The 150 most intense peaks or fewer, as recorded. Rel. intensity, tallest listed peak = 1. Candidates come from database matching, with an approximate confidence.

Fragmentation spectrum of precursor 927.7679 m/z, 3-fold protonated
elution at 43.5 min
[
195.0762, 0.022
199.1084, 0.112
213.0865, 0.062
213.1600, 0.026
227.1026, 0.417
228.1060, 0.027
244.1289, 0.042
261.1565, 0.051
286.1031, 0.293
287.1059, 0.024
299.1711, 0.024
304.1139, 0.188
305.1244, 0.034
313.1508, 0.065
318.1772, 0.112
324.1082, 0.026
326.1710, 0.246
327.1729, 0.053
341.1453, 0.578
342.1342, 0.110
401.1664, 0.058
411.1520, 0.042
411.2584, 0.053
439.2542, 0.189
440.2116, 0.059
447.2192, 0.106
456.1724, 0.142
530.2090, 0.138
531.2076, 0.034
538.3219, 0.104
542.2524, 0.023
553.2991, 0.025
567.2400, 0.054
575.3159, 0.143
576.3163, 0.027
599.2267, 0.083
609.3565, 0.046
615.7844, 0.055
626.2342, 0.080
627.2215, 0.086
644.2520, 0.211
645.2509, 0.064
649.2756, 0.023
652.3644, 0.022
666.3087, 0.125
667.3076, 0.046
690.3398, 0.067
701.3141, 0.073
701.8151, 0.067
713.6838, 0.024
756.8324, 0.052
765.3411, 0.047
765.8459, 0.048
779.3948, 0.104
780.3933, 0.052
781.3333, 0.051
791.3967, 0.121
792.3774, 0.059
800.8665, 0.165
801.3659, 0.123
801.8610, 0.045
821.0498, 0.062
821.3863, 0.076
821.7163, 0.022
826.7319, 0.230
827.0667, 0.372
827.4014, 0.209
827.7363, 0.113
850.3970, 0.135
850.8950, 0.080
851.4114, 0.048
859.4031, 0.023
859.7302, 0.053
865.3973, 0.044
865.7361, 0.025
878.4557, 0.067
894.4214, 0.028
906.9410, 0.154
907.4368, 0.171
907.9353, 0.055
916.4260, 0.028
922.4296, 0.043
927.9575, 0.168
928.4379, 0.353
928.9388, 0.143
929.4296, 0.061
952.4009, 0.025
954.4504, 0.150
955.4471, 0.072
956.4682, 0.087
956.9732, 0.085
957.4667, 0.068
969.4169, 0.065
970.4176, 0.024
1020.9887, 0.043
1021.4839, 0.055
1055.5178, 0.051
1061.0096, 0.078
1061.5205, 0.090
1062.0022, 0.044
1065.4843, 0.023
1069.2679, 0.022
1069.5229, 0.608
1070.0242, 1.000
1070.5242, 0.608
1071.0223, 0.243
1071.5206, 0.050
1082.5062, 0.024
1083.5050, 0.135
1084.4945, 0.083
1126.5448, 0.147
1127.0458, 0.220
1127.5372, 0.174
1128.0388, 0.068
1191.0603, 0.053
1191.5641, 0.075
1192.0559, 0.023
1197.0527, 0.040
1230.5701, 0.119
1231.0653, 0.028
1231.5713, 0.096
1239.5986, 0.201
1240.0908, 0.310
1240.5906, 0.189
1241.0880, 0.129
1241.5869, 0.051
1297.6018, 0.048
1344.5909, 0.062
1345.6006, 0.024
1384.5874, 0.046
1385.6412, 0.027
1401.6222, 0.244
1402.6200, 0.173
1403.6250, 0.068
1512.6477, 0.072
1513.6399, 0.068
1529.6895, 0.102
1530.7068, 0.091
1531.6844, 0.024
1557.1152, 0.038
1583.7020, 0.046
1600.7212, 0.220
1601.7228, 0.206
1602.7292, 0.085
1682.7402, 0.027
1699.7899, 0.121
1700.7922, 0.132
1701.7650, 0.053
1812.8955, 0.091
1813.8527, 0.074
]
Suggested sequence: TSDPENPEVIVAQGNFEYTDKEGNK
Posterior probability: 0.99
Alternative assignments: none
Mods: none | Chemical formula: C119H181N31O46 | Theoretical neutral mass: 2780.2777 Da | Mass error: +1.5 ppm | Matched intensity: 81% | Backbone bonds with an ion: 21 of 24 | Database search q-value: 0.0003 | Precursor neutral mass: 2780.282 Da | Stretches of unproven order: T1-D3, N24-K25
Explained peaks: 199.11 = internal PE-CO, 213.09 = internal DP, 213.16 = internal VI, 227.10 = internal PE, 228.11 = internal PE iso1, 244.13 = y2-NH3+, 261.16 = y2+, 286.10 = b3-H2O+, 287.11 = b3-H2O+ iso1, 299.17 = internal VAQ, 304.11 = b3+, 318.18 = y3+, 326.17 = internal PEV, 327.17 = internal PEV iso1, 341.15 = internal PEN, 401.17 = b4+, 439.25 = internal PEVI, 440.21 = internal NPEV, 447.22 = y4+, 456.17 = internal DPEN, 530.21 = b5+, 531.21 = b5+ iso1, 538.32 = internal PEVIV, 542.25 = y9++, 567.24 = internal PENPE, 575.32 = y5+, 576.32 = y5+ iso1, 609.36 = internal PEVIVA, 615.78 = y10++, 626.23 = b6-H2O+, 627.22 = b6-NH3+, 644.25 = b6+, 645.25 = b6+ iso1, 666.31 = internal PENPEV, 667.31 = internal PENPEV iso1, 690.34 = y6+, 701.31 = y12++, 701.82 = y12++ iso1, 756.83 = y13-NH3++, 765.34 = y13++, 765.85 = y13++ iso1, 791.40 = y7+, 800.87 = y14++, 801.37 = y14++ iso1, 801.86 = y14++ iso2, 826.73 = y22+++, 827.07 = y22+++ iso1, 827.40 = y22+++ iso2, 827.74 = y22+++ iso3, 850.40 = y15++, 850.90 = y15++ iso1, 906.94 = y16++, 907.44 = y16++ iso1, 907.94 = y16++ iso2, 952.40 = b9-NH3+, 954.45 = y8+, 955.45 = y8+ iso1, 956.47 = y17++, 956.97 = y17++ iso1, 957.47 = y17++ iso2, 969.42 = b9+, 970.42 = b9+ iso1, 1020.99 = y18++, 1021.48 = y18++ iso1, 1061.01 = y19-NH3++, 1061.52 = y19-NH3++ iso1, 1065.48 = b10-NH3+, 1069.52 = y19++, 1070.02 = y19++ iso1, 1070.52 = y19++ iso2, 1071.02 = y19++ iso3, 1082.51 = b10+, 1083.51 = y9+, 1126.54 = y20++, 1127.05 = y20++ iso1, 1191.06 = y21++, 1191.56 = y21++ iso1, 1192.06 = y21++ iso2, 1230.57 = y10+, 1231.57 = y10+ iso1, 1239.60 = y22++, 1240.09 = y22++ iso1, 1240.59 = y22++ iso2, 1241.09 = y22++ iso3, 1344.59 = y11+, 1345.60 = y11+ iso1, 1384.59 = y12-NH3+, 1401.62 = y12+, 1402.62 = y12+ iso1, 1403.63 = y12+ iso2, 1512.65 = y13-NH3+, 1513.64 = y13-NH3+ iso1, 1529.69 = y13+, 1583.70 = y14-NH3+, 1600.72 = y14+, 1601.72 = y14+ iso1, 1602.73 = y14+ iso2, 1682.74 = y15-NH3+, 1699.79 = y15+, 1700.79 = y15+ iso1, 1812.90 = y16+

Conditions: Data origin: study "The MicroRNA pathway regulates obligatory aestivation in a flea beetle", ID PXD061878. Biological source: Psylliodes chrysocephalus. The sample: material: whole body, adult females (pool of 4). Protease: trypsin. Tandem mass spectra were obtained on Q Exactive by means of HCD fragmentation.